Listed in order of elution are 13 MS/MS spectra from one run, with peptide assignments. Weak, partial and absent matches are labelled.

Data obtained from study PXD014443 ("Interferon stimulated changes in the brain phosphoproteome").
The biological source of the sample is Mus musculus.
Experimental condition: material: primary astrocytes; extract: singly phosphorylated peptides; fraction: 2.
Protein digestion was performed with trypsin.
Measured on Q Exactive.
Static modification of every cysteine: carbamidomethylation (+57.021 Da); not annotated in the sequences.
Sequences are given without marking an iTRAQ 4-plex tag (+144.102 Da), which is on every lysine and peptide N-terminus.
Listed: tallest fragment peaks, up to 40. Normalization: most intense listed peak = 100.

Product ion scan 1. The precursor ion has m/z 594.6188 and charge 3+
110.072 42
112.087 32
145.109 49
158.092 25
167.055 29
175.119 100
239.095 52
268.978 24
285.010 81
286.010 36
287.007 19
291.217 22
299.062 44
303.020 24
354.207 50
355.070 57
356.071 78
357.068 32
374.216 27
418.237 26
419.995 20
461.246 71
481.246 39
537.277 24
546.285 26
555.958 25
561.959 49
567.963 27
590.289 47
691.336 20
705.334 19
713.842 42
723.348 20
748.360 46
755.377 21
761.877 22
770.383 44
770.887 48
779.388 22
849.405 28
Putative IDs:
- IHRSS(ph)QTGTESGAAR, 80%
- IHRS(ph)SQTGTESGAAR, 20%
Precursor neutral mass: 1780.835 Da
Fragment annotation (top candidate): y1 175.119; y4 374.216; y5 461.246; y6 590.289; y7 691.336; y8 748.360; y9 849.405; y1-NH3 158.092; y14-H3PO4++ 713.842; b5-H3PO4++ 354.207; b6-H3PO4++ 418.237; b14-H3PO4++ 755.377; precursor-H3PO4+++ 561.959; Imm-H 110.072; Imm-R-NH3 112.087; tag ion 145.109

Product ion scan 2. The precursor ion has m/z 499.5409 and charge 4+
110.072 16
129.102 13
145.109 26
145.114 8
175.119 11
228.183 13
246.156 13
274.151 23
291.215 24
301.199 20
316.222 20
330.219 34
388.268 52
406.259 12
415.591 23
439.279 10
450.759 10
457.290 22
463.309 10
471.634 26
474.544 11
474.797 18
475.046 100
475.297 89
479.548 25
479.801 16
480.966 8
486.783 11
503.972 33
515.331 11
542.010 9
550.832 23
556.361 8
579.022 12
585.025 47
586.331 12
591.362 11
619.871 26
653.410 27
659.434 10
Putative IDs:
- EIKPSEKPVS(ph)PK, 99%
Calculated mass: 1994.1300 Da
Explained intensity: 58%
Precursor neutral mass: 1994.134 Da
Fragment annotation: y1 291.215; y2 388.268; b1 274.151; b3 659.434; b3++ 330.219; b6++ 486.783; b7+++ 415.591; b9+++ 480.966; y3-H3PO4 457.290; y4-H3PO4 556.361; y5-H3PO4 653.410; y6-H3PO4++ 463.309; y9-H3PO4++ 619.871; a1 246.156; precursor-H3PO4++++ 475.046; internal KPSE 586.331; tag ion 145.109; precursor-H3PO4++++ isotope 475.297

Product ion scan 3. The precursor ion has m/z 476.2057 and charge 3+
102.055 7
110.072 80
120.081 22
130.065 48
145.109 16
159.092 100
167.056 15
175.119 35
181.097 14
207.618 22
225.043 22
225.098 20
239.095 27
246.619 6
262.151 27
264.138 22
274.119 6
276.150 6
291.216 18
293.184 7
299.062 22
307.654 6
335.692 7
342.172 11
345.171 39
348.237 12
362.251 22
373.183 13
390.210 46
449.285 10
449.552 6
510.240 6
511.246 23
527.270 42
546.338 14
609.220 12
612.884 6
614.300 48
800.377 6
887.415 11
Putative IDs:
- MS(ph)PSWSHQSR, 99%
Calculated mass: 1425.5982 Da
Explained intensity: 61%
Precursor neutral mass: 1425.595 Da
Fragment annotation: y1 175.119; y2 262.151; y3 390.210; y4 527.270; y4++ 264.138; y5 614.300; y5++ 307.654; y6 800.377; y7 887.415; b1 276.150; y3-NH3 373.183; y4-NH3 510.240; b2-H3PO4 345.171; b4-H2O 609.220; internal SH 225.098; internal SW 274.119; Imm-H 110.072; Imm-W 159.092; tag ion 145.109

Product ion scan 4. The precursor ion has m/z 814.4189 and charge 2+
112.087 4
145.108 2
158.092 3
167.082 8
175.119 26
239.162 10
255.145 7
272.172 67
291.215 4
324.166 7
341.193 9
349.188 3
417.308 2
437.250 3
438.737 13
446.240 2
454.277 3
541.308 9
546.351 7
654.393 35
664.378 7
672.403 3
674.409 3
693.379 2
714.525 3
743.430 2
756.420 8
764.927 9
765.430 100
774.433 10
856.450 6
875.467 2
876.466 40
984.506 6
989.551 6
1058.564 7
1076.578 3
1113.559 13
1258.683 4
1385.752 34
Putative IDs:
- KEQSDISIS(ph)PR, 99%
Calculated mass: 1626.8222 Da
Explained intensity: 77%
Precursor neutral mass: 1626.823 Da
Fragment annotation: y1 175.119; y2 272.172; b1 417.308; b2 546.351; b3 674.409; b5 876.466; b5++ 438.737; b6 989.551; b7 1076.578; y1-NH3 158.092; y2-NH3 255.145; y3-H3PO4 341.193; y4-H3PO4 454.277; y5-H3PO4 541.308; y6-H3PO4 654.393; y8-H3PO4 856.450; y9-H3PO4 984.506; y10-H3PO4 1113.559; b4-H2O 743.430; b7-H2O 1058.564; b9-H3PO4 1258.683; precursor-H3PO4++ 765.430; Imm-R-NH3 112.087; tag ion 145.108

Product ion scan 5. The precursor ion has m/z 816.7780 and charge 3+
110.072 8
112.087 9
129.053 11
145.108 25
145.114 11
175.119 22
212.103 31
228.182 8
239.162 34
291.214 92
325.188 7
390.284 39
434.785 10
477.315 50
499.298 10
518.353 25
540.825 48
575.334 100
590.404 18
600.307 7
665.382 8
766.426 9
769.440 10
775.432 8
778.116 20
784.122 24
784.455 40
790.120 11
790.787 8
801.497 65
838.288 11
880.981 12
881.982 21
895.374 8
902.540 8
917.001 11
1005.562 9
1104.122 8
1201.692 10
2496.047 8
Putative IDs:
- TKPPRPDS(ph)PTTTPNISVK, 99%
Calculated mass: 2447.3151 Da
Explained intensity: 76%
Precursor neutral mass: 2447.312 Da
Fragment annotation: y1 291.214; y2 390.284; y3 477.315; y3++ 239.162; y4 590.404; y6 801.497; y7 902.540; y10 1201.692; b2 518.353; b5++ 434.785; b7++ 540.825; y16-H3PO4++ 917.001; b8-H3PO4++ 575.334; b12-H3PO4++ 775.432; b14-H3PO4++ 880.981; precursor-H3PO4+++ 784.122; internal PN 212.103; internal PNI 325.188; Imm-R-NH3 112.087; tag ion 145.108; precursor-H3PO4+++ isotope 784.455

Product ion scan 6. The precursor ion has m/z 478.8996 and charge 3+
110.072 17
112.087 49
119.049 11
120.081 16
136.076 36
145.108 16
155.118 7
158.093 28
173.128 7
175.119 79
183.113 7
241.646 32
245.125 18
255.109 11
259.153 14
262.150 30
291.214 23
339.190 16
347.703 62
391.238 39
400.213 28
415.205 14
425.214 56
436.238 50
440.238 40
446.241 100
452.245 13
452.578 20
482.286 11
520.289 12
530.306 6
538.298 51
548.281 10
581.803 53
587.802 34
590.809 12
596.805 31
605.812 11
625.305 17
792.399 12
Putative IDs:
- GGSS(ph)LDRLYSR, 60%
- GGS(ph)SLDRLYSR, 40%
Precursor neutral mass: 1433.677 Da
Fragment annotation (top candidate): y1 175.119; y2 262.150; y3 425.214; y4 538.298; y5++ 347.703; b2 259.153; y1-NH3 158.093; y2-NH3 245.125; y4-H2O 520.289; y5-NH3++ 339.190; y6-NH3 792.399; b4-H3PO4 415.205; b7-H3PO4++ 400.213; b10-H3PO4++ 581.803; precursor-H3PO4+++ 446.241; internal DRLY 548.281; Imm-R-NH3 112.087; Imm-Y 136.076; tag ion 145.108

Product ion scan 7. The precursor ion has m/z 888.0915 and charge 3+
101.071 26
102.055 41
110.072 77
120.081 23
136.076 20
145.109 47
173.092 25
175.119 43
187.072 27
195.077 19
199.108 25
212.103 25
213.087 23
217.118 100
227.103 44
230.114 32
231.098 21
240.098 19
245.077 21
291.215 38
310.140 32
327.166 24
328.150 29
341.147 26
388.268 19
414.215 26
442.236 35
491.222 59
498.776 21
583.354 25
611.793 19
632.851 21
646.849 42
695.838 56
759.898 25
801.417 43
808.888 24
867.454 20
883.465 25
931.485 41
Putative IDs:
- RRGS(ph)GQDLAGPAPETLEQTEGATP, 90%
Calculated mass: 2661.2517 Da
Explained intensity: 57%
Precursor neutral mass: 2661.253 Da
Fragment annotation: y2 217.118; b7++ 491.222; b10++ 611.793; b12++ 695.838; b14++ 808.888; y2-H2O 199.108; y4-H2O 327.166; b4-H3PO4 583.354; b7-H3PO4 883.465; b7-H3PO4++ 442.236; b8-H3PO4++ 498.776; b12-H3PO4++ 646.849; b14-H3PO4++ 759.898; b17-H3PO4++ 931.485; internal GAT-H2O 212.103; internal GAT 230.114; internal PET-H2O 310.140; internal PET 328.150; Imm-Q 101.071; Imm-E 102.055; tag ion 145.109

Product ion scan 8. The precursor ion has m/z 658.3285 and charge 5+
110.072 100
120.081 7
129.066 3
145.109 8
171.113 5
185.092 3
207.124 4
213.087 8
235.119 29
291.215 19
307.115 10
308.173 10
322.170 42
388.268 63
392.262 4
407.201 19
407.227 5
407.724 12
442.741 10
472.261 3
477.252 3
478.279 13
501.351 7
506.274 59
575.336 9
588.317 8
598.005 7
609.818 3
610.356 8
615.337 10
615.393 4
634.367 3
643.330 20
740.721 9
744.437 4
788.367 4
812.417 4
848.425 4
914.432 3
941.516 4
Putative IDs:
- DFVHLGASPDTNGKSSLPHS(ph)QENLPK, 60%
- DFVHLGAS(ph)PDTNGKSSLPHSQENLPK, 25%
Precursor neutral mass: 3286.606 Da
Fragment annotation (top candidate): y1 291.215; y2 388.268; y3 501.351; y4 615.393; y5 744.437; b2 407.201; b3 506.274; b4 643.330; b4++ 322.170; b6++ 407.227; b7++ 442.741; y7-H3PO4 941.516; y9-H3PO4++ 588.317; b8-H2O++ 477.252; a3 478.279; a4 615.337; internal GA 129.066; internal LG 171.113; internal SP 185.092; internal PH-CO 207.124; internal PD 213.087; internal PH 235.119; internal HLG 308.173; Imm-H 110.072; Imm-F 120.081; tag ion 145.109

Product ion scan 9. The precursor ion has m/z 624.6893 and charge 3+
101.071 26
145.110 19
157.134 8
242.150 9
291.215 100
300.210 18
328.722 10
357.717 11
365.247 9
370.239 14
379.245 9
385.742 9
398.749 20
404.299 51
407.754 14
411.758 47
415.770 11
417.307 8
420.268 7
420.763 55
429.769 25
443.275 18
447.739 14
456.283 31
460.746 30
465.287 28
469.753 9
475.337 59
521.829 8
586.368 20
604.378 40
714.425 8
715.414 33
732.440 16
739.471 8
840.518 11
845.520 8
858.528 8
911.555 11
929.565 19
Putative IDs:
- KIS(ph)GTTALQEALK, 98%
Calculated mass: 1871.0494 Da
Explained intensity: 63%
Precursor neutral mass: 1871.046 Da
Fragment annotation: y1 291.215; y2 404.299; y3 475.337; y4 604.378; y5 732.440; y6 845.520; b1 417.307; y4-H2O 586.368; y5-H2O 714.425; y5-NH3 715.414; y5-H2O++ 357.717; b3-H3PO4++ 300.210; b4-H3PO4++ 328.722; b5-H3PO4++ 379.245; b6-H3PO4 858.528; b6-H3PO4++ 429.769; b6-H2O++ 469.753; b7-H3PO4 929.565; b7-H3PO4++ 465.287; b8-H3PO4++ 521.829; internal LQ 242.150; Imm-Q 101.071; tag ion 145.110

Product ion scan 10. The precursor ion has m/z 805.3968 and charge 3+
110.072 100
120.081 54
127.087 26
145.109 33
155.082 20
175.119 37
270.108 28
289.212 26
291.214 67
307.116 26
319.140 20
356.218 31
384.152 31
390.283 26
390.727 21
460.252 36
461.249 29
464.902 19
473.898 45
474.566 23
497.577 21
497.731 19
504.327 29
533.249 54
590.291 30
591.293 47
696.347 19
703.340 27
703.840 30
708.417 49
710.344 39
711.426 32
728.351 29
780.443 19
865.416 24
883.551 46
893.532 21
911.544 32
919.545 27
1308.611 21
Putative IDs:
- RLLS(ph)DSLPPSTGTFQEAQSR, 85%
Calculated mass: 2413.1761 Da
Explained intensity: 30%
Precursor neutral mass: 2413.169 Da
Fragment annotation: y1 175.119; y4 461.249; y5 590.291; y7 865.416; y12 1308.611; y13++ 703.340; b11++ 696.347; b5-H3PO4 711.426; b5-H3PO4++ 356.218; b7-H3PO4 911.544; Imm-F 120.081; tag ion 145.109; y13++ isotope 703.840

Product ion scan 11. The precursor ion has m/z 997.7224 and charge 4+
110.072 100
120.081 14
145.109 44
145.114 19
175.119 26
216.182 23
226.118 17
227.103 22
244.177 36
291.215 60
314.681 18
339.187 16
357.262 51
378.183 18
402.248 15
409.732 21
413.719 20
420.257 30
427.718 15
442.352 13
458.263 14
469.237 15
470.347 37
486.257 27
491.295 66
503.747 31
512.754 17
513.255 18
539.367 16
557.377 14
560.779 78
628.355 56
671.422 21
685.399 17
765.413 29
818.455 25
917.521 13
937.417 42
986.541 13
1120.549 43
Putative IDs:
- VILSNM(ox)VS(ph)ISSEPFGHLVDDGDISDPEEHHAEK, 45%
- VILSNM(ox)VSIS(ph)SEPFGHLVDDGDISDPEEHHAEK, 20%
- VILSNM(ox)VSISS(ph)EPFGHLVDDGDISDPEEHHAEK, 15%
- VILSNM(ox)VSISSEPFGHLVDDGDIS(ph)DPEEHHAEK, 10%
Precursor neutral mass: 3986.860 Da
Fragment annotation (top candidate): y1 291.215; y2 420.257; y3 491.295; y4 628.355; y4++ 314.681; y5 765.413; y8 1120.549; y8++ 560.779; b1 244.177; b2 357.262; b3 470.347; b4 557.377; b5 671.422; b6 818.455; b7 917.521; y2-H2O 402.248; b4-H2O 539.367; b8-H3PO4 986.541; a1 216.182; a3 442.352; internal EP 227.103; Imm-H 110.072; Imm-F 120.081; tag ion 145.109

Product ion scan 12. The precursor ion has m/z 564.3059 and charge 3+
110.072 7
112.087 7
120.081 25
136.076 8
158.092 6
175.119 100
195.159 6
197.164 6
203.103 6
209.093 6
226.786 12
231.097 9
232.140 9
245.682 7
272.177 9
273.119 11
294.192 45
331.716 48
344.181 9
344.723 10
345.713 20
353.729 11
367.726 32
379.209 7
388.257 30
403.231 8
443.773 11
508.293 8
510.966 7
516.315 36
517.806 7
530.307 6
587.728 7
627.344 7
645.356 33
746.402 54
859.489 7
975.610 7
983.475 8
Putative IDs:
- KTS(ph)FLTELIDR, 80%
- KT(ph)SFLTELIDR, 20%
Precursor neutral mass: 1689.896 Da
Fragment annotation (top candidate): y1 175.119; y3 403.231; y4 516.315; y5 645.356; y6 746.402; y7 859.489; y1-NH3 158.092; y2-NH3 273.119; y5-H2O 627.344; b3-H3PO4++ 294.192; b4-H3PO4++ 367.726; internal TE-CO 203.103; internal TE 231.097; internal LTE 344.181; Imm-R-NH3 112.087; Imm-F 120.081

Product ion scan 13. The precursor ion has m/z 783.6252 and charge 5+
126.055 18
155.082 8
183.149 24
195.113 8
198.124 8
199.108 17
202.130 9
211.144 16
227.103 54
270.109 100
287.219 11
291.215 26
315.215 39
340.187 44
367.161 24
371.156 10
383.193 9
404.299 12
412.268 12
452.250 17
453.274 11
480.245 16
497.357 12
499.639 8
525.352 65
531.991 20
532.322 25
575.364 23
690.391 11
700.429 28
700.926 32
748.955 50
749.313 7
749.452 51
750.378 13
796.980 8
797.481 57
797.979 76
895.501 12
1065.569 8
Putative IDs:
- GIPLPTGDTS(ph)PEPELLPGDPLPPPKEVINGNIK, 70%
- GIPLPTGDT(ph)SPEPELLPGDPLPPPKEVINGNIK, 15%
Precursor neutral mass: 3913.090 Da
Fragment annotation (top candidate): y1 291.215; y2 404.299; y4 575.364; y10++ 700.429; y11++ 748.955; y11+++ 499.639; y12++ 797.481; y12+++ 531.991; b1 202.130; b2 315.215; b3 412.268; b4 525.352; b8 895.501; b10-H3PO4 1065.569; a2 287.219; a4 497.357; internal PGD 270.109; internal PEL 340.187; internal PGDP 367.161; internal PTGD 371.156; internal LPGD 383.193; internal PELL 453.274; internal PGDPL 480.245; y12+++ isotope 532.322; y10++ isotope 700.926; y11++ isotope 749.452; y12++ isotope 797.979